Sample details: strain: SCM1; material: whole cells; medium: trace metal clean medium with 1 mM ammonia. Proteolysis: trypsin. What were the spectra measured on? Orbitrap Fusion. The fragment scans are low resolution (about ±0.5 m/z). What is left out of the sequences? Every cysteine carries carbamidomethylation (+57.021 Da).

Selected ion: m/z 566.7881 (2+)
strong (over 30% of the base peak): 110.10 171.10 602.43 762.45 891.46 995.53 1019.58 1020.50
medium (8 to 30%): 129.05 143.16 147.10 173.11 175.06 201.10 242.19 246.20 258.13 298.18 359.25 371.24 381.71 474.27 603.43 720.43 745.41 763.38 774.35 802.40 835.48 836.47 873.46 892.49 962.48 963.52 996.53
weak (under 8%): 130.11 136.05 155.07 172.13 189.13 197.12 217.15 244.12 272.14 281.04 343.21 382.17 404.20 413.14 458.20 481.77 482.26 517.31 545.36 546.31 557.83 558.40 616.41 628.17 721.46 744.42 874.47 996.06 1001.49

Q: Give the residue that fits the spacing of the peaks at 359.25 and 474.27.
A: That is a gap of 115.02, so it matches aspartate (D) (residue mass 115.03).

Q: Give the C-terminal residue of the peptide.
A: K, lysine.

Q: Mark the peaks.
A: 129.05 (y1-H2O), 143.16 (a2), 147.10 (y1), 171.10 (b2), 242.19 (b3), 246.20 (y2), 343.21 (a4), 359.25 (y3), 371.24 (b4), 381.71 (y7++), 474.27 (y4), 481.77 (y9++), 545.36 (y5), 557.83 (parent-H2O++), 602.43 (y6), 603.43 (y6 isotope), 744.42 (y7-H2O), 745.41 (y7-NH3), 762.45 (y7), 763.38 (y7 isotope), 774.35 (b8), 873.46 (y8-H2O), 891.46 (y8), 892.49 (y8 isotope), 962.48 (y9), 963.52 (y9 isotope), 1001.49 (y10-H2O), 1019.58 (y10), 1020.50 (y10 isotope)

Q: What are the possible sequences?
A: IGAECGADIVK (99%)

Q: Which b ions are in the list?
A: b2, b3, b4 and b8.

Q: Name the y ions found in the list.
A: y1, y2, y3, y4, y5, y6, y7, y8, y9 and y10.

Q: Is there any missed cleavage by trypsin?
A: No.